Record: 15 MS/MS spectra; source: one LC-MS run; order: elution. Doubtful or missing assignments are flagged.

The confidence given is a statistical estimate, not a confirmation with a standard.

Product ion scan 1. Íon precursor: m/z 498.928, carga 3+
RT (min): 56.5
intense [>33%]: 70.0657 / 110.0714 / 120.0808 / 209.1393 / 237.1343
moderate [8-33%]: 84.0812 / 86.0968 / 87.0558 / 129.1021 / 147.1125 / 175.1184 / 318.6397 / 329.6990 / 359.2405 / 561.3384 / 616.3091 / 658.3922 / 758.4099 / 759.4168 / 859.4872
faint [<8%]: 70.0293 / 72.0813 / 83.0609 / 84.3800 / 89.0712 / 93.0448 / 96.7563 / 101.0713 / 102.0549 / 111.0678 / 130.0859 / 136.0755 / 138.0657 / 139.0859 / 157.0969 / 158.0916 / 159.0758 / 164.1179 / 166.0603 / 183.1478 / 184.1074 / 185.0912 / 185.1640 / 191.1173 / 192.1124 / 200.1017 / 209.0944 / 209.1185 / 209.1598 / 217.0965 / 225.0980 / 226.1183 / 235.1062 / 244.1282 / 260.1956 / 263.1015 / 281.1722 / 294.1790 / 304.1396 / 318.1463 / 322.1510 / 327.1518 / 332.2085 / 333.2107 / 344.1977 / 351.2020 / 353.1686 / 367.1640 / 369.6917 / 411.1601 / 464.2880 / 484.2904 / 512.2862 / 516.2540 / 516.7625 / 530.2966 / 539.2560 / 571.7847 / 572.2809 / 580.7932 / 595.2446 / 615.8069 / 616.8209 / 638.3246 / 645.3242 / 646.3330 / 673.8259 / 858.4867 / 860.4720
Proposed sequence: SPHSADKNPPIGFK
Confidence in the match: 0.99
Modified residues: none
Elemental formula: C67H103N19O20
Fragment matches: {"147.1125": "y1", "294.1790": "y2", "351.2020": "y3", "464.2880": "y4", "561.3384": "y5", "281.1722": "y5^2", "658.3922": "y6", "329.6990": "y6^2", "185.0912": "b2", "322.1510": "b3", "595.2446": "b6", "516.2540": "b10^2", "129.1021": "y1-H2O", "130.0859": "y1-NH3", "304.1396": "b3-H2O", "353.1686": "b7-H2O^2", "157.0969": "a2", "159.0758": "int. SA", "225.0980": "int. HS", "244.1282": "int. DK", "411.1601": "int. HSAD", "512.2862": "int. PPIGF", "70.0657": "imm. P", "84.0812": "imm. K-NH3", "86.0968": "imm. L/I", "87.0558": "imm. N", "110.0714": "imm. H", "120.0808": "imm. F"}

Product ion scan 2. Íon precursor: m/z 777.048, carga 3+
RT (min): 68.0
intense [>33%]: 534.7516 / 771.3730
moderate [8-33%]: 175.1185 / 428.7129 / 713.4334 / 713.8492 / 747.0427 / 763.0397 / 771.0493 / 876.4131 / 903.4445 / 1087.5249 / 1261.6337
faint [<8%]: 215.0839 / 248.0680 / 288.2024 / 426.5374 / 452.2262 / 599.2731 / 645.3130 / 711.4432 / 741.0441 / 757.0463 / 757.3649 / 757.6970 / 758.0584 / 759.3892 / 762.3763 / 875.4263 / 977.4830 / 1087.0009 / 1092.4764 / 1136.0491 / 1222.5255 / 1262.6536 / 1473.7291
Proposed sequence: RPC[+57.0215]GQTRPDETKPPVFGAC[+57.0215]R
Confidence in the match: 0.90
Modified residues: carbamidomethylation on C3 and carbamidomethylation on C19
Elemental formula: C97H157N33O30S2
Fragment matches: {"175.1185": "y1", "903.4445": "y8", "452.2262": "y8^2", "1261.6337": "y11", "1473.7291": "y13", "1087.0009": "y19^2", "599.2731": "b5", "428.7129": "b7^2", "534.7516": "b9^2", "713.8492": "b12^2", "762.3763": "b13^2", "771.0493": "precursor-H2O^3", "771.3730": "precursor-NH3^3"}

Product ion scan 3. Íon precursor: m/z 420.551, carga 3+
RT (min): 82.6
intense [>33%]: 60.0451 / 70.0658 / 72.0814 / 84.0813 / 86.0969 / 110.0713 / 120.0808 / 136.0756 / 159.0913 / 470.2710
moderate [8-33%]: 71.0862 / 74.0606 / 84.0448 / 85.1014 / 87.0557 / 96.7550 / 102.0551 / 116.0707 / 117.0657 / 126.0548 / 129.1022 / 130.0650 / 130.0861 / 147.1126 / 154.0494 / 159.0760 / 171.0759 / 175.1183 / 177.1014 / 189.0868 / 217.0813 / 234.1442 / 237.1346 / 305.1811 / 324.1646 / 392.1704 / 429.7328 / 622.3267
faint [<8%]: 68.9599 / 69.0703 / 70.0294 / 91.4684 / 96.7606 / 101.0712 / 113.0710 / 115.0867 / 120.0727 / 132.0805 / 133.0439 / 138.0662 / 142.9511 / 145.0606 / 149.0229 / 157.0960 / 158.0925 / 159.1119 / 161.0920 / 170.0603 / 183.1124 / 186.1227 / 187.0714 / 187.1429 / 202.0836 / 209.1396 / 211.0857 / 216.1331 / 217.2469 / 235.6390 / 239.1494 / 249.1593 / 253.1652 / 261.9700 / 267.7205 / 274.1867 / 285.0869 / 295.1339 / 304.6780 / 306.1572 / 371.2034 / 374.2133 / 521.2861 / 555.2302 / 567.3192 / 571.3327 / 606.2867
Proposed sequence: VRVDPSWDASK
Confidence in the match: 0.99
Modified residues: none
Elemental formula: C55H86N16O18
Fragment matches: {"147.1126": "y1", "74.0606": "y1^2", "234.1442": "y2", "305.1811": "y3", "606.2867": "y5", "470.2710": "b4", "235.6390": "b4^2", "567.3192": "b5", "129.1022": "y1-H2O", "130.0861": "y1-NH3", "216.1331": "y2-H2O", "295.1339": "y5-NH3^2", "239.1494": "b2-NH3", "120.0808": "b2-NH3^2", "371.2034": "int. RVD", "60.0451": "imm. S", "70.0658": "imm. P", "72.0814": "imm. V", "84.0813": "imm. K-NH3", "159.0913": "imm. W"}

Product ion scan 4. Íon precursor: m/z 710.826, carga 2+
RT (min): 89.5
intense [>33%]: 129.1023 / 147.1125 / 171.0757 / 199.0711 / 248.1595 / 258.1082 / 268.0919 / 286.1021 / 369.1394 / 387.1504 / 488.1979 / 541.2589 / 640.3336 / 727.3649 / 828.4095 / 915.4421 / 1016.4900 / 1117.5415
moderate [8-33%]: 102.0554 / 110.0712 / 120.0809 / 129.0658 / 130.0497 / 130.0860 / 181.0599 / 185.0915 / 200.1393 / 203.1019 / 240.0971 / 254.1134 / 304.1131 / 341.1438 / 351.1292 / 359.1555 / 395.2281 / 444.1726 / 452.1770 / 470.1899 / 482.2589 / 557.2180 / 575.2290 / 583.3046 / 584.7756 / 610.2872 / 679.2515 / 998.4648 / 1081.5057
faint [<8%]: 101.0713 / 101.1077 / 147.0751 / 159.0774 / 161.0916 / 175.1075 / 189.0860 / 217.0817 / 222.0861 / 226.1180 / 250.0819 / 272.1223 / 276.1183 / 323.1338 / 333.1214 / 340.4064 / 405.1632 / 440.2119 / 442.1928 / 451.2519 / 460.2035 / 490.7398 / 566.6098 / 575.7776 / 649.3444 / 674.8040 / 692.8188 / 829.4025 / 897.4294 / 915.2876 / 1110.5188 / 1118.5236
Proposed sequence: [+42.0106]-SSSTTSTSGTSFTK
Confidence in the match: 0.99
Modified residues: acetylation on the N-terminus
Elemental formula: C57H93N15O27
Fragment matches: {"147.1125": "y1", "248.1595": "y2", "395.2281": "y3", "482.2589": "y4", "583.3046": "y5", "640.3336": "y6", "727.3649": "y7", "828.4095": "y8", "915.4421": "y9", "1016.4900": "y10", "1117.5415": "y11", "130.0497": "b1", "217.0817": "b2", "304.1131": "b3", "405.1632": "b4", "129.1023": "y1-H2O", "130.0860": "y1-NH3", "897.4294": "y9-H2O", "199.0711": "b2-H2O", "286.1021": "b3-H2O", "387.1504": "b4-H2O", "488.1979": "b5-H2O", "575.2290": "b6-H2O", "102.0554": "a1", "189.0860": "a2", "276.1183": "a3", "159.0774": "int. GT", "175.1075": "int. TT-CO", "185.0915": "int. TT-H2O", "203.1019": "int. TT", "101.1077": "imm. K", "120.0809": "imm. F"}

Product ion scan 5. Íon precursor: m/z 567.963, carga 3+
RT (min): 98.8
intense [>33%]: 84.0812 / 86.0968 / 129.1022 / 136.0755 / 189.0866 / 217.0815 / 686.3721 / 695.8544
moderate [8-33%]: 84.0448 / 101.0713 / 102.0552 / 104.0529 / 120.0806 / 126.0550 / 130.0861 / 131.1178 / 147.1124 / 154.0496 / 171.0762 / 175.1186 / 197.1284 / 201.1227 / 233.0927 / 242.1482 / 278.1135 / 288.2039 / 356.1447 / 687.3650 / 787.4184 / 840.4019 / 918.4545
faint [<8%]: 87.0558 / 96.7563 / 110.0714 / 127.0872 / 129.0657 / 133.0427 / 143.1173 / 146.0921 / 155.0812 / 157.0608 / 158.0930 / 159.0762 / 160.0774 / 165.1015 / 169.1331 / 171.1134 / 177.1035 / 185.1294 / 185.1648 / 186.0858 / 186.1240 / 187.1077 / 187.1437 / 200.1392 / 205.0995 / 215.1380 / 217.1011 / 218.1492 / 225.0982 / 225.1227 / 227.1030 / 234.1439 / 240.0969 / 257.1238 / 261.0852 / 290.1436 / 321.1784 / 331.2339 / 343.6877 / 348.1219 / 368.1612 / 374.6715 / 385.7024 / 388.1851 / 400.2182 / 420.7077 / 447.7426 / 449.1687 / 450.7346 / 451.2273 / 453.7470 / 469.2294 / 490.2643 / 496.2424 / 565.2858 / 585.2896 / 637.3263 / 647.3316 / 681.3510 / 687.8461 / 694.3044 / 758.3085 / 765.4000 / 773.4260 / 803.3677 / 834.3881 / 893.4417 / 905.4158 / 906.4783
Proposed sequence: LTNANALVAEQQQSSK
Confidence in the match: 0.80
Fragment matches: {"147.1124": "y1", "234.1439": "y2", "321.1784": "y3", "225.1227": "y4^2", "834.3881": "y7", "905.4158": "y8", "687.3650": "y13^2", "215.1380": "b2", "400.2182": "b4", "585.2896": "b6", "129.1022": "y1-H2O", "130.0861": "y1-NH3", "197.1284": "b2-H2O", "496.2424": "b5-H2O", "681.3510": "b7-NH3", "187.1437": "a2", "257.1238": "int. ANA", "84.0448": "imm. E-H2O", "84.0812": "imm. K-NH3", "86.0968": "imm. L/I", "87.0558": "imm. N", "101.0713": "imm. Q", "102.0552": "imm. E"}
Another precursor seems to contribute: SEMTPEELAK (2+), giving b2 217.0815, y2 218.1492, y3 331.2339, b3 348.1219, b4 449.1687, y6 686.3721, y7 787.4184, y8 918.4545

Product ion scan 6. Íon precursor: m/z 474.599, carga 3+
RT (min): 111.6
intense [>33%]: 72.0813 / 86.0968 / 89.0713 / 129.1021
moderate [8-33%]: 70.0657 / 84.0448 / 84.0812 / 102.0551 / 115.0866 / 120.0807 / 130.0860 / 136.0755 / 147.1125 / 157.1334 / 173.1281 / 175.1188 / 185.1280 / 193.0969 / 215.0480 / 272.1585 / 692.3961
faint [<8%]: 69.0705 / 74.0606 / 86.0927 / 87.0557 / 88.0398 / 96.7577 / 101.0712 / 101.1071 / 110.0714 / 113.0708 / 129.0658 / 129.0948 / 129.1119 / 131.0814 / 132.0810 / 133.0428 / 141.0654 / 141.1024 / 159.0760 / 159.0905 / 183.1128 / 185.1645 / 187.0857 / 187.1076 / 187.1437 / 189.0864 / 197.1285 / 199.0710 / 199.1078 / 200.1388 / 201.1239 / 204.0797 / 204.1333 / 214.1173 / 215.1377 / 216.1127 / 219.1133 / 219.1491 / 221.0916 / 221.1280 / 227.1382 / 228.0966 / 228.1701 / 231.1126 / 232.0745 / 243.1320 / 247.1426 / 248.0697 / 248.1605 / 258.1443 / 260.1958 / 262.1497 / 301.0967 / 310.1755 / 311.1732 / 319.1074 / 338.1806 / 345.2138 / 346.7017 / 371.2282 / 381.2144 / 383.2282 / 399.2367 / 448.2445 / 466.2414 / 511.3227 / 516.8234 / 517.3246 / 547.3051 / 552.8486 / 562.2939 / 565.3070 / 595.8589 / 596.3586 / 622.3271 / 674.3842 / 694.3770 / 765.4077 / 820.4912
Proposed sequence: AC[+57.0215]SALVKPTLAYK
Confidence in the match: 0.99
Modified residues: carbamidomethylation on C2
Elemental formula: C64H108N16O18S
Fragment matches: {"147.1125": "y1", "74.0606": "y1^2", "310.1755": "y2", "381.2144": "y3", "692.3961": "y6", "346.7017": "y6^2", "820.4912": "y7", "516.8234": "y9^2", "595.8589": "y11^2", "232.0745": "b2", "319.1074": "b3", "129.1021": "y1-H2O", "130.0860": "y1-NH3", "674.3842": "y6-H2O", "301.0967": "b3-H2O", "204.0797": "a2", "272.1585": "int. SAL", "371.2282": "int. SALV", "383.2282": "int. PTLA", "70.0657": "imm. P", "72.0813": "imm. V", "84.0812": "imm. K-NH3", "86.0968": "imm. L/I", "101.1071": "imm. K", "133.0428": "imm. C(cam)", "136.0755": "imm. Y", "517.3246": "y9^2 isotope", "596.3586": "y11^2 isotope"}

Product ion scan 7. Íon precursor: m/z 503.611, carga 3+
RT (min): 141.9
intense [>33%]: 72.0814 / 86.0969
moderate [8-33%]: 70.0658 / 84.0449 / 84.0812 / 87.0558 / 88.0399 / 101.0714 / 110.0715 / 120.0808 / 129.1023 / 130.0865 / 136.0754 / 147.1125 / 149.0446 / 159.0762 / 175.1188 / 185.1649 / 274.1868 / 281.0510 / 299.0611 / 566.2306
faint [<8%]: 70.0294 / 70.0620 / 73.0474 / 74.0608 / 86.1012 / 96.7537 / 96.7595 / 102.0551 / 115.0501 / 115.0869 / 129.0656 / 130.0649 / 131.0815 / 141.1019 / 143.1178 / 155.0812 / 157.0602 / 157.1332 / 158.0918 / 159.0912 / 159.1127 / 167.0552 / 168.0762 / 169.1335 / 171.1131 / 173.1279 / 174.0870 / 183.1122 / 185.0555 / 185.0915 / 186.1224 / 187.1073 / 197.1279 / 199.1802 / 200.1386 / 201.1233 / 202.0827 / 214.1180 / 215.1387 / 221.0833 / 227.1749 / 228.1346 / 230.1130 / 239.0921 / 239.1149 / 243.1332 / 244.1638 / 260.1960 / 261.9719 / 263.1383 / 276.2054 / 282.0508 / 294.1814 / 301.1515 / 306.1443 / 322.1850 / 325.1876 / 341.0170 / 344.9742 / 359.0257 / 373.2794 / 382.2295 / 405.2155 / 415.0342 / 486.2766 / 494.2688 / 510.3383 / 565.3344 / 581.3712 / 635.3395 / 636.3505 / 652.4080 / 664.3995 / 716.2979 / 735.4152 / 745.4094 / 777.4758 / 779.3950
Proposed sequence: NSSVNLNQAAHLLK
Confidence in the match: 0.99
Modified residues: none
Elemental formula: C64H109N21O21
Fragment matches: {"147.1125": "y1", "74.0608": "y1^2", "260.1960": "y2", "373.2794": "y3", "510.3383": "y4", "581.3712": "y5", "652.4080": "y6", "202.0827": "b2", "129.1023": "y1-H2O", "130.0865": "y1-NH3", "382.2295": "y7-NH3^2", "185.0555": "b2-NH3", "87.0558": "a1", "174.0870": "a2", "301.1515": "int. SVN", "322.1850": "int. AHL", "72.0814": "imm. V", "84.0449": "imm. Q-NH3", "84.0812": "imm. K-NH3", "86.0969": "imm. L/I", "101.0714": "imm. Q", "110.0715": "imm. H"}

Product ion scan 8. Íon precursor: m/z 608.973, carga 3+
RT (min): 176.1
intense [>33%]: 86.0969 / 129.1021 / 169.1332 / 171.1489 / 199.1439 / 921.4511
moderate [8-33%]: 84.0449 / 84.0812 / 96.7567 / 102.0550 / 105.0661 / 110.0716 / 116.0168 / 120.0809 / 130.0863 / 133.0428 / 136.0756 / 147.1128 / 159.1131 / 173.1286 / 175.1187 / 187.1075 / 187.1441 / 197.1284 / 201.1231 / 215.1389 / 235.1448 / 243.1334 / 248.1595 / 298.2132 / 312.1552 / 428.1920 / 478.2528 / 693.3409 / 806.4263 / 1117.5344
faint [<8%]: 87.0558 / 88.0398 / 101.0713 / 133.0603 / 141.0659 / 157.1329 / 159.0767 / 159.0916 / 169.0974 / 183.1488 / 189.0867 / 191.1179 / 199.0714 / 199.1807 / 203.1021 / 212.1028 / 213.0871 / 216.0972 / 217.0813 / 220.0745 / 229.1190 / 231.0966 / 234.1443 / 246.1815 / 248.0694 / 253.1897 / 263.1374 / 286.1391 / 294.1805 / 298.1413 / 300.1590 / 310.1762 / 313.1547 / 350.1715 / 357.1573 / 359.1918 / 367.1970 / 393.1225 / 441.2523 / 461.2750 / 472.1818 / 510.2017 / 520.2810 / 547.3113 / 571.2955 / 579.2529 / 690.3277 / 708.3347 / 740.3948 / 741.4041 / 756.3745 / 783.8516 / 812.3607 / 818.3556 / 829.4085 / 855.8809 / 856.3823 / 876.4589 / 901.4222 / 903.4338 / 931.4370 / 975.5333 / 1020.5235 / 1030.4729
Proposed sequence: VVVYSC[+57.0215]PVDISQTETK
Confidence in the match: 0.99
Modified residues: carbamidomethylation on C6
Elemental formula: C79H129N19O28S
Fragment matches: {"147.1128": "y1", "248.1595": "y2", "478.2528": "y4", "693.3409": "y6", "806.4263": "y7", "921.4511": "y8", "1020.5235": "y9", "199.1439": "b2", "298.2132": "b3", "461.2750": "b4", "708.3347": "b6", "129.1021": "y1-H2O", "130.0863": "y1-NH3", "359.1918": "y3-H2O", "903.4338": "y8-H2O", "690.3277": "b6-H2O", "171.1489": "a2", "169.1332": "int. PV-CO", "173.1286": "int. IS-CO", "197.1284": "int. PV", "201.1231": "int. IS", "203.1021": "int. TE-CO", "213.0871": "int. TE-H2O", "216.0972": "int. SQ", "220.0745": "int. SC[+57.0215]-CO", "229.1190": "int. DI", "231.0966": "int. TE", "235.1448": "int. VY-CO", "248.0694": "int. SC[+57.0215]", "263.1374": "int. VY", "312.1552": "int. PVD", "350.1715": "int. VYS", "357.1573": "int. C[+57.0215]PV", "510.2017": "int. VYSC[+57.0215]", "84.0449": "imm. E-H2O", "84.0812": "imm. K-NH3", "86.0969": "imm. L/I", "88.0398": "imm. D", "101.0713": "imm. Q", "102.0550": "imm. E", "133.0428": "imm. C(cam)", "136.0756": "imm. Y"}

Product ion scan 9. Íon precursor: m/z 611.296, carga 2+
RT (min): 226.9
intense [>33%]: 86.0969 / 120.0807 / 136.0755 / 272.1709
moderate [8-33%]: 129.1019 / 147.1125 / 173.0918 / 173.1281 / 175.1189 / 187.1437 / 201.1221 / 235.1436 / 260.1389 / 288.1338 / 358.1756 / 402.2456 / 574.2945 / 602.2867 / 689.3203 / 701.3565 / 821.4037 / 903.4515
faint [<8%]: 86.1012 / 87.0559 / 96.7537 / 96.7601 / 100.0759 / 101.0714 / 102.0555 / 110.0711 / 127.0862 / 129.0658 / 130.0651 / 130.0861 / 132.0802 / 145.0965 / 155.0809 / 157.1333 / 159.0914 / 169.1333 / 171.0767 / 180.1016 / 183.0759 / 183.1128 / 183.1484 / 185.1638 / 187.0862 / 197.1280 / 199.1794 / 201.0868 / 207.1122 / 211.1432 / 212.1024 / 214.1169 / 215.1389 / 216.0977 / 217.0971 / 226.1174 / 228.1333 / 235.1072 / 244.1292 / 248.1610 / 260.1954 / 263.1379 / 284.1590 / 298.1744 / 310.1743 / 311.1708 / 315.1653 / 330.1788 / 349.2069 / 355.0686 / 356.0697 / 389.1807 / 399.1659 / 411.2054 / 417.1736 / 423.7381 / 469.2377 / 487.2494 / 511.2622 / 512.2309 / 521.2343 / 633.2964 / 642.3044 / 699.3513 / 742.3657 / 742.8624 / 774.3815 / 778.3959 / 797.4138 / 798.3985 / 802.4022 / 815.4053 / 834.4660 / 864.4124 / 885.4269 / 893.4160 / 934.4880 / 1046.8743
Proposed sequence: [-17.0265]-QFVYVSQDPR
Confidence in the match: 0.80
Fragment matches: {"175.1189": "y1", "272.1709": "y2", "602.2867": "y5", "701.3565": "y6", "864.4124": "y7", "358.1756": "b3", "521.2343": "b4", "689.3203": "b6-H2O", "330.1788": "a3", "315.1653": "int. VSQ", "101.0714": "imm. Q", "120.0807": "imm. F", "136.0755": "imm. Y"}
Another precursor seems to contribute: ATTNVVQTITIDGDNIR (3+), giving b2 173.0918, y3 402.2456, b5 487.2494, y5 574.2945, y7 802.4022, y8 903.4515

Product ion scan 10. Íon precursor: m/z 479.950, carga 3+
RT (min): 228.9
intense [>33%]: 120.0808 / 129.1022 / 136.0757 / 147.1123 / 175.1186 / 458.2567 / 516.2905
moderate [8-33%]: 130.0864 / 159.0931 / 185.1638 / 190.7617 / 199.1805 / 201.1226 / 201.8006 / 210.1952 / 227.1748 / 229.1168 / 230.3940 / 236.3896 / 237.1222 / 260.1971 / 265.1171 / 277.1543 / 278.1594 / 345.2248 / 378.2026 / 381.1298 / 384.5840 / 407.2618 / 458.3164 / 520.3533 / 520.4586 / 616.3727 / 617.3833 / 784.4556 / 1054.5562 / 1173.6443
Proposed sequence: KTDLPVTYIFIK
Confidence in the match: 0.99
Modified residues: none
Elemental formula: C70H112N14O18
Fragment matches: {"147.1123": "y1", "260.1971": "y2", "407.2618": "y3", "520.3533": "y4", "784.4556": "y6", "458.2567": "b4", "278.1594": "b5^2", "516.2905": "b9^2", "129.1022": "y1-H2O", "130.0864": "y1-NH3", "201.1226": "int. VT", "229.1168": "int. DL", "237.1222": "int. TY-CO", "265.1171": "int. TY", "277.1543": "int. YI", "378.2026": "int. TYI", "120.0808": "imm. F", "136.0757": "imm. Y"}

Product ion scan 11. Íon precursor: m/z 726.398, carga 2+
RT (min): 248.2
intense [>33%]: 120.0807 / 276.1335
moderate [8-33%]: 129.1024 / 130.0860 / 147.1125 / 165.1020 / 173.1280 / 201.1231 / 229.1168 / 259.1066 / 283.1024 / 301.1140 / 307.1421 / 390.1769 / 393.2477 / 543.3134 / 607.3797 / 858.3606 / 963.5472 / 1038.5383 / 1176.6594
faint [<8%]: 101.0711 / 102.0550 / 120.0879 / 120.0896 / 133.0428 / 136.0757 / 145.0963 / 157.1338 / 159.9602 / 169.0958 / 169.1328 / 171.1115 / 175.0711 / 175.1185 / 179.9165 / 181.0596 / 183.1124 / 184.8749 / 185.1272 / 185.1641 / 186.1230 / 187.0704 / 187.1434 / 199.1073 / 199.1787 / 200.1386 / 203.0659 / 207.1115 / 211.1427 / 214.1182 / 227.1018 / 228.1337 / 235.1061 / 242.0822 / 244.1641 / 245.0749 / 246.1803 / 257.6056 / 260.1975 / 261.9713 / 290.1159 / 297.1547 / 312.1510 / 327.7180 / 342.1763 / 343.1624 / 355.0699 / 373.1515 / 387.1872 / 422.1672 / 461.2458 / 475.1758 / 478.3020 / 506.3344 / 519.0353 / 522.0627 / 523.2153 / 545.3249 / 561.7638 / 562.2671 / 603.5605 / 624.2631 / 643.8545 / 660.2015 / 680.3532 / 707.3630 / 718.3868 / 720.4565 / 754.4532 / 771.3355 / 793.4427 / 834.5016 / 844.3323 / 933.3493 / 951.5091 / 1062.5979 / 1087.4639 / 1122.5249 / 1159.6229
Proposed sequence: FQNVENITLFVK
Confidence in the match: 0.99
Modified residues: none
Elemental formula: C68H106N16O19
Fragment matches: {"147.1125": "y1", "246.1803": "y2", "393.2477": "y3", "506.3344": "y4", "607.3797": "y5", "720.4565": "y6", "834.5016": "y7", "963.5472": "y8", "1176.6594": "y10", "276.1335": "b2", "390.1769": "b3", "129.1024": "y1-H2O", "130.0860": "y1-NH3", "1159.6229": "y10-NH3", "643.8545": "y11-H2O^2", "259.1066": "b2-NH3", "373.1515": "b3-NH3", "186.1230": "int. NV-CO", "200.1386": "int. NI-CO", "201.1231": "int. VE-CO", "214.1182": "int. NV", "228.1337": "int. NI", "229.1168": "int. VE", "342.1763": "int. QNV", "343.1624": "int. NVE", "101.0711": "imm. Q", "102.0550": "imm. E", "120.0807": "imm. F"}

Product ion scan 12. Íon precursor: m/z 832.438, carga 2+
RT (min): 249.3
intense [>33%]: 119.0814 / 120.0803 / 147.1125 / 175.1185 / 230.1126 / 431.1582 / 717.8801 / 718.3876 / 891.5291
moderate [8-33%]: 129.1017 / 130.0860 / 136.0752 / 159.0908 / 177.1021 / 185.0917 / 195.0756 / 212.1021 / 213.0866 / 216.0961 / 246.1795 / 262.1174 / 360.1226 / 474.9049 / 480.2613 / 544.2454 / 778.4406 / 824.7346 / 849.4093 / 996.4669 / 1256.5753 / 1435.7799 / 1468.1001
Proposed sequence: TQPDM[+15.9949]AILAVNTFVK
Confidence in the match: 0.90
Modified residues: oxidation on M5
Elemental formula: C74H122N18O23S
Fragment matches: {"147.1125": "y1", "246.1795": "y2", "778.4406": "y7", "891.5291": "y8", "717.8801": "y13^2", "230.1126": "b2", "129.1017": "y1-H2O", "130.0860": "y1-NH3", "212.1021": "b2-H2O", "213.0866": "b2-NH3", "216.0961": "int. NT", "360.1226": "int. PDM[+15.9949]", "431.1582": "int. PDM[+15.9949]A", "120.0803": "imm. F"}

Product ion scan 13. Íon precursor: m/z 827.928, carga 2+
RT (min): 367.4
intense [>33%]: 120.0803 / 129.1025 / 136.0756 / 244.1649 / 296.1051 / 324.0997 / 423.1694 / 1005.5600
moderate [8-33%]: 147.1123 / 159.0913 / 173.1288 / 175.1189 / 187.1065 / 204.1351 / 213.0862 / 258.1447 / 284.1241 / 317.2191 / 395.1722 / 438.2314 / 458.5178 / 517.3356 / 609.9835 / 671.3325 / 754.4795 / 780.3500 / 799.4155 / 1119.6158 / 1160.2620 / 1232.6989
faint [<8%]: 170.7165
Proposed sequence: C[+57.0215]YVLNPDLYSIIGK
Confidence in the match: 0.99
Modified residues: carbamidomethylation on C1
Elemental formula: C76H119N17O22S
Fragment matches: {"147.1123": "y1", "204.1351": "y2", "317.2191": "y3", "517.3356": "y5", "1005.5600": "y9", "1119.6158": "y10", "1232.6989": "y11", "324.0997": "b2", "423.1694": "b3", "129.1025": "y1-H2O", "187.1065": "y2-NH3", "296.1051": "a2", "395.1722": "a3", "213.0862": "int. PD", "136.0756": "imm. Y"}

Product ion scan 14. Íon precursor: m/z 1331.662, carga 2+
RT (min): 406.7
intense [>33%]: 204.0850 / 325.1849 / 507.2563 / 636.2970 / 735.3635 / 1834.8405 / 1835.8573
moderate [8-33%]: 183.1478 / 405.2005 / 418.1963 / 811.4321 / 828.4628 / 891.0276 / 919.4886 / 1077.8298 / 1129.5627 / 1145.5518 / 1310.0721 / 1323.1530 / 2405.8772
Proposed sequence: FKEPINVGVC[+57.0215]QDLQDALVEC[+57.0215]LSK
Confidence in the match: 0.90
Modified residues: carbamidomethylation on C10 and carbamidomethylation on C20
Elemental formula: C115H188N30O38S2
Fragment matches: {"507.2563": "y4", "636.2970": "y5", "735.3635": "y6", "919.4886": "y8", "1834.8405": "y16", "1129.5627": "y20^2", "828.4628": "b7", "1145.5518": "y10-NH3", "811.4321": "b7-NH3", "1323.1530": "precursor-NH3^2", "325.1849": "int. PIN"}

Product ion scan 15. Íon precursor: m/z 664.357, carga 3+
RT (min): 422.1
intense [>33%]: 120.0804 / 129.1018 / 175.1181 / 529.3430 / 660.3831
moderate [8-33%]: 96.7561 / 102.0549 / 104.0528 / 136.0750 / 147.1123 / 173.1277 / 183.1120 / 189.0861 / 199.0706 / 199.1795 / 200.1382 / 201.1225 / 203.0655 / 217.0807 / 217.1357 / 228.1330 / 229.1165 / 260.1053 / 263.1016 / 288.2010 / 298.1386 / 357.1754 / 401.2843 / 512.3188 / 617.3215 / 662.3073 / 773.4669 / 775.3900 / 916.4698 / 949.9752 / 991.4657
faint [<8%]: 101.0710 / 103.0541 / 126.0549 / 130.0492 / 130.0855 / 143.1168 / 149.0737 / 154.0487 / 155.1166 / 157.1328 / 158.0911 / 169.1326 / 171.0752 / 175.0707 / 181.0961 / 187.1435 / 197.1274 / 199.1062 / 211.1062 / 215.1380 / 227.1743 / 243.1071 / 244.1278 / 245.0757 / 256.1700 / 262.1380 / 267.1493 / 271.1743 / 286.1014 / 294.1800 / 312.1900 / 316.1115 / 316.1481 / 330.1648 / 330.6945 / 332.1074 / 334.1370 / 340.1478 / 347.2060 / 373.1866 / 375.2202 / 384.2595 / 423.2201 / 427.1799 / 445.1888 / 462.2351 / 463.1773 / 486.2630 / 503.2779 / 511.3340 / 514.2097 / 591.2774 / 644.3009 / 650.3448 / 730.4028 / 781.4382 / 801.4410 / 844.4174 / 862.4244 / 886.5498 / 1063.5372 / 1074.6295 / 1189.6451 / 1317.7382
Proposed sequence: NLEPTILFFDALNQLDK
Confidence in the match: 0.99
Modified residues: none
Elemental formula: C92H143N21O28
Fragment matches: {"147.1123": "y1", "262.1380": "y2", "375.2202": "y3", "503.2779": "y4", "617.3215": "y5", "730.4028": "y6", "801.4410": "y7", "916.4698": "y8", "1063.5372": "y9", "228.1330": "b2", "357.1754": "b3", "781.4382": "b7", "129.1018": "y1-H2O", "130.0855": "y1-NH3", "244.1278": "y2-H2O", "211.1062": "b2-NH3", "340.1478": "b3-NH3", "650.3448": "b6-H2O", "200.1382": "a2", "294.1800": "int. PTI-H2O", "312.1900": "int. PTI", "334.1370": "int. FDA", "101.0710": "imm. Q", "102.0549": "imm. E", "120.0804": "imm. F"}
Another precursor seems to contribute: KAFDEAISELDSLSEDSYKDSTLIMQLLR (5+), giving y1 175.1181, y2 288.2010, b3 347.2060, y3 401.2843, b4 462.2351, y4 529.3430, b5 591.2774, y5 660.3831, b6 662.3073, y6 773.4669, b7 775.3900, b8 862.4244, y7 886.5498, b9 991.4657, y9 1074.6295

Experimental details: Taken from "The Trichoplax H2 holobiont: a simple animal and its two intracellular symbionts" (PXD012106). In terms of species, the sample is from Trichoplax sp. H2. Sample details: material: whole animals. Proteolytic enzyme: trypsin. Instrument = Q Exactive; fragmentation = HCD.